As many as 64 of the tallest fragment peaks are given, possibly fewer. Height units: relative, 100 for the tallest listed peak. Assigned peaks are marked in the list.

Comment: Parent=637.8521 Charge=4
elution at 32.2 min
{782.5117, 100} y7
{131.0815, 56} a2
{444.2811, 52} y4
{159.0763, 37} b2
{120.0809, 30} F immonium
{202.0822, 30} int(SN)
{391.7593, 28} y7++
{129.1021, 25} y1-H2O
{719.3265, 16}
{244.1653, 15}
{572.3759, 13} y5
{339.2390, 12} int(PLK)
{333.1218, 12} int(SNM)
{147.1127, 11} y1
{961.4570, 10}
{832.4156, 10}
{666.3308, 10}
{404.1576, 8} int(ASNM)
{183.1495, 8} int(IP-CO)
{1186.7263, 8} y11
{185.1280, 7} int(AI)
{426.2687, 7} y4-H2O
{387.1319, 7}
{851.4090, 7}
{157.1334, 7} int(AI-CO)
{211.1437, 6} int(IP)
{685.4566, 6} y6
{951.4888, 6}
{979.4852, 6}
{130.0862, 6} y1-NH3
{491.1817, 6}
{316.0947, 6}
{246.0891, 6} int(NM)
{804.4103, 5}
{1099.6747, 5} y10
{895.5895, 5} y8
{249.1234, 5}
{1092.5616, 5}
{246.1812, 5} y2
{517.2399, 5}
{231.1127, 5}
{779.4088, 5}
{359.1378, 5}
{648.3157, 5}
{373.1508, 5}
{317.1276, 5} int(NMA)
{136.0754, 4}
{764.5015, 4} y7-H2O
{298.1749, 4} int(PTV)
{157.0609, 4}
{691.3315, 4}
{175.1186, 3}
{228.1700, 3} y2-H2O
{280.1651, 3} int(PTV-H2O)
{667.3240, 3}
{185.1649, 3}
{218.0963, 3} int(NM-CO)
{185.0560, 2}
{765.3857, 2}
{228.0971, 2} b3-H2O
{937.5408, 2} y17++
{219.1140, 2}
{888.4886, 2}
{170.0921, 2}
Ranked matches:
* SASNMAIVDVKM[Oxidation]VSGFIPLKPTVK (good)
Modified residues: oxidation on M12
Calculated monoisotopic mass: 2547.3805 Da
Precursor error: -0.5 ppm
Explained intensity: 75%
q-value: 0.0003
Stretches of unproven order: S1-A2, S3-I7, V8-V13, G15-F16, P21-T22

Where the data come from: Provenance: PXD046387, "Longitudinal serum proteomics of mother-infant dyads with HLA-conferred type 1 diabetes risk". Species of origin: Homo sapiens. Sample details: material: serum; clinical group: HLA-conferred type 1 diabetes risk. The peptides result from digestion with trypsin. Recorded with HCD fragmentation (instrument: Q Exactive HF).